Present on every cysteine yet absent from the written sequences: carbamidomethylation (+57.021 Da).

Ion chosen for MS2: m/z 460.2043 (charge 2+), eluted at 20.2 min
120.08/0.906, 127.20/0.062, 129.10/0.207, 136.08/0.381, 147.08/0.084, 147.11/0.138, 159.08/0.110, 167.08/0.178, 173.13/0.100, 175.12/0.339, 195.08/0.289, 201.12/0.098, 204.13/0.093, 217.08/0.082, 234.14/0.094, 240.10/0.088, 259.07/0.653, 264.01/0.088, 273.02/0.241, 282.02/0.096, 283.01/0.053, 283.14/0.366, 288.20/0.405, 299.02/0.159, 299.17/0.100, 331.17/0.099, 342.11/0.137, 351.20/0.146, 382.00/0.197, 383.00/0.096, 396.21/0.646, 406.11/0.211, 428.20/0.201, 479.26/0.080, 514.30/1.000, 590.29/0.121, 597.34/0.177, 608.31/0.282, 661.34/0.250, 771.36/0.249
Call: [-17.0265]-QM[+15.9949]M[+15.9949]PEIR, fairly high
Modifications: cyclisation to pyroglutamate on the N-terminus, oxidation on M2 and oxidation on M3 | Monoisotopic mass: 918.3939 Da | Error: +0.1 ppm | Share of listed intensity explained: 41% | Source protein: V-type proton ATPase subunit E (Vha26, A0A2B4SI00) | Location: 206-212 | Taxon: Stylophora pistillata | Order taken from the database: Q1-M2, P4-E5
Fragment ions: 514.30 -> y(4)+, 259.07 -> b(2)+, 288.20 -> y(2)+, 175.12 -> y(1)+, 195.08 -> b(2)-CH4SO+, 661.34 -> y(5)+, 406.11 -> b(3)+, 428.20 -> parent-CH4SO++, 597.34 -> y(5)-CH4SO+, 342.11 -> b(3)-CH4SO+, 299.17 -> y(5)-CH4SO++, 331.17 -> y(5)++

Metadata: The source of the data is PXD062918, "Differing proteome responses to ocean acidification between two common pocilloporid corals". Sample: Stylophora pistillata. Experimental condition: material: whole body tissue; treatment: seawater pCO2 ~480 ppm (control); time: 62 days; medium: seawater at 28 C; method: Q Exactive HF, label-free. Proteins were proteolysed with trypsin. The method of fragmentation was HCD.